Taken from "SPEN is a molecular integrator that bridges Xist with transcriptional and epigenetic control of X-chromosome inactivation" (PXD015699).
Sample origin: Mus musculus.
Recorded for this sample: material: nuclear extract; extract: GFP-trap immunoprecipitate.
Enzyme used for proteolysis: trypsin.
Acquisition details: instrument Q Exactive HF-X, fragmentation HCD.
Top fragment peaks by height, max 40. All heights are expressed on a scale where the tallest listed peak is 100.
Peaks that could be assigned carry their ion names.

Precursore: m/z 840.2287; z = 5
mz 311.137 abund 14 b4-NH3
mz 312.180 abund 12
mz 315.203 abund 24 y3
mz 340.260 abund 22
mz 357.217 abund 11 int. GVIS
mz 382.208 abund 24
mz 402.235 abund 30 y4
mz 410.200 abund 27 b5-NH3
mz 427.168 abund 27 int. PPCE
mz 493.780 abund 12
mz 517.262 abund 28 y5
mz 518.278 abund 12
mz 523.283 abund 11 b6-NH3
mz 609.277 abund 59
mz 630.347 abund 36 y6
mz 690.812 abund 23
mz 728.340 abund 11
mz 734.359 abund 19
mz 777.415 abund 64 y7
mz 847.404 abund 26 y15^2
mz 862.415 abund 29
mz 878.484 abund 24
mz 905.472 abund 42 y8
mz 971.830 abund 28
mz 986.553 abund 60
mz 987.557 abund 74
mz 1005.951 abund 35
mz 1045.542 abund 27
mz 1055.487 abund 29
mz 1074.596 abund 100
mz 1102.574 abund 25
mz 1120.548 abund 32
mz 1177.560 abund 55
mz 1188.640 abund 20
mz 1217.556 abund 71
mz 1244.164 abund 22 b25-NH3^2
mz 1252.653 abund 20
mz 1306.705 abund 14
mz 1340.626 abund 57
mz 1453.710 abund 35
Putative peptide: QAAGVISLPVGGNKDKENTGVLHAFPPCEFSQQFLDSPAK
Confidence in the match: 0.60
Observed mass: 4196.107 Da